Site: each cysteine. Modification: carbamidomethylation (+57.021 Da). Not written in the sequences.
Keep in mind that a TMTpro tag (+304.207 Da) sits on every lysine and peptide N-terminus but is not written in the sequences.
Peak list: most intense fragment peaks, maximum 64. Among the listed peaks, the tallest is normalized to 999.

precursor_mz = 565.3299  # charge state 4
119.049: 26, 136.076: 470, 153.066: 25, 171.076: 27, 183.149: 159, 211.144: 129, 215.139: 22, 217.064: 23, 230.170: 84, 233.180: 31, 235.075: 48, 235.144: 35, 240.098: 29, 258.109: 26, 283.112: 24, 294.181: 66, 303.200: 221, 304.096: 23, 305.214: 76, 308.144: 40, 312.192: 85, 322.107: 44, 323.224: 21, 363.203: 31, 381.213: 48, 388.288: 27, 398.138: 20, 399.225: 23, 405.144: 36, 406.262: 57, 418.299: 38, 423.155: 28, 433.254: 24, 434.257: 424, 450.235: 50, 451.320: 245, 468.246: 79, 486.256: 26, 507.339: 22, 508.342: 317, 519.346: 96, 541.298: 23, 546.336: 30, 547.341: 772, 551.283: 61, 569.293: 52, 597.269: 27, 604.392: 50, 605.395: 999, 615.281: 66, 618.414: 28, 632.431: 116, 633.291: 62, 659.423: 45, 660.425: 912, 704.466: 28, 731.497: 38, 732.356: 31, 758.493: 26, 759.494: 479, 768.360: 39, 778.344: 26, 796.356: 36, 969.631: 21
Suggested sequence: ELLVPLTSSM(+15.99)YVPGK 99%
Mods: oxidation on M10; Elemental formula: C91[13C]14H174N18[15N]4O29S; Monoisotopic mass: 2257.2889 Da; Mass error: +0.7 ppm; Bond coverage: 9 of 14; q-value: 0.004; Taxon: Homo sapiens; Neutral mass: 2257.290 Da; Order taken from the database: P5-L6, T7-Y11
Identified fragments:
ion	m/z
imm Y	136.08
int(PL-CO)	183.15
int(PL)	211.14
int(LT)	215.14
int(SM(+15.99)-H2O)	217.06
int(SM(+15.99))	235.08
int(PLT-H2O)	294.18
y3++	303.20
int(SSM(+15.99)-H2O)	304.10
tag ion	305.21
int(PLT)	312.19
int(SSM(+15.99))	322.11
int(SM(+15.99)Y)	398.14
int(PLTS)	399.23
a1+	406.26
int(TSSM(+15.99))	423.16
b1+	434.26
y1+	451.32
int(PLTSS)	486.26
y2+	508.34
a2+	519.35
b2+	547.34
y3+	605.40
a3+	632.43
int(PLTSSM(+15.99))	633.29
b3+	660.43
y4+	704.47
a4+	731.50
b4+	759.49
b6+	969.63

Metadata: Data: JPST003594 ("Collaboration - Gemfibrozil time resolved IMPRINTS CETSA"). The sample under study is from Homo sapiens. Recorded for this sample: strain: PC3; fraction: 17. Protein digestion was performed with trypsin. Instrument used: Q Exactive. Fragmentation used: HCD.